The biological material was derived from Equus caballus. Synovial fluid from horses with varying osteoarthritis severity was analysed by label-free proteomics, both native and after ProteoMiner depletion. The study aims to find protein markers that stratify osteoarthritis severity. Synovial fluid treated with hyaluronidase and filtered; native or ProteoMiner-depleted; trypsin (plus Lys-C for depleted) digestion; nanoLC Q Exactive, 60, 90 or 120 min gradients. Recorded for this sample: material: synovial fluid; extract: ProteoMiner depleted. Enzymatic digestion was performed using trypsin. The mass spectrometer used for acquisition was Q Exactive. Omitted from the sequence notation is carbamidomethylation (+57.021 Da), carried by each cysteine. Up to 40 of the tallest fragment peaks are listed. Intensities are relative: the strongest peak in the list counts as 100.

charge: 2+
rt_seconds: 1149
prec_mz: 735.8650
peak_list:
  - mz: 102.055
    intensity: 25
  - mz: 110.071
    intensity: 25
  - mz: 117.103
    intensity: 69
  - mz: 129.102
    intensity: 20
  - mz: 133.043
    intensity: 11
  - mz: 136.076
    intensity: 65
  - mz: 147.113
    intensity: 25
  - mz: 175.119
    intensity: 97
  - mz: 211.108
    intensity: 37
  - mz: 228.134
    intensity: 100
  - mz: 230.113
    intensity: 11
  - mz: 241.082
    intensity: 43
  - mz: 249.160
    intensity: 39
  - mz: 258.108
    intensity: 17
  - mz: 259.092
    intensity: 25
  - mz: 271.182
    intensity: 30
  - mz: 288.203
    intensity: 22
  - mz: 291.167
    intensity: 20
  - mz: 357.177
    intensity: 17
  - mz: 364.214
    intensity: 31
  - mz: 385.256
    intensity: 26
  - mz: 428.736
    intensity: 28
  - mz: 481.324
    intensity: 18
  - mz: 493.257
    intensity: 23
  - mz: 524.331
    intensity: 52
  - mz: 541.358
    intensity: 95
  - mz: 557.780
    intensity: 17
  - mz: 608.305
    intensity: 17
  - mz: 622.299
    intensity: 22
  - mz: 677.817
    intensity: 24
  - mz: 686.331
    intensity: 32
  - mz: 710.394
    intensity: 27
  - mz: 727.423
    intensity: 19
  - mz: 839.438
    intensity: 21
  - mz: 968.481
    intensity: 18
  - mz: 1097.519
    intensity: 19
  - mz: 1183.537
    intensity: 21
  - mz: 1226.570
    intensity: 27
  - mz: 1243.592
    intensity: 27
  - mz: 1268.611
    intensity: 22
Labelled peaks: 228.134 (b2), 175.119 (y1), 541.358 (y4), 524.331 (y4-NH3), 241.082 (internal EE-H2O), 211.108 (b2-NH3), 686.331 (y11++), 364.214 (y6++), 428.736 (y7++), 710.394 (y6-NH3), 1226.570 (y10-NH3), 1243.592 (y10), 259.092 (internal EE), 102.055 (imm. E), 677.817 (y11-NH3++), 493.257 (y8++), 622.299 (y10++), 288.203 (y2), 839.438 (y7-NH3), 1097.519 (y9-NH3), 727.423 (y6), 968.481 (y8-NH3), 357.177 (b3), 557.780 (y9++), 258.108 (internal QE), 230.113 (internal QE-CO)
Proposed sequence: VQEEEEGEPRLR (99%)
Formula: C60H99N19O24 | Theoretical neutral mass: 1469.7110 Da | Share of listed intensity explained: 68% | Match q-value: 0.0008 | Source protein: Serpin family A member 10 (SERPINA10, A0A5F5Q4D2) | Measured neutral mass: 1469.715 Da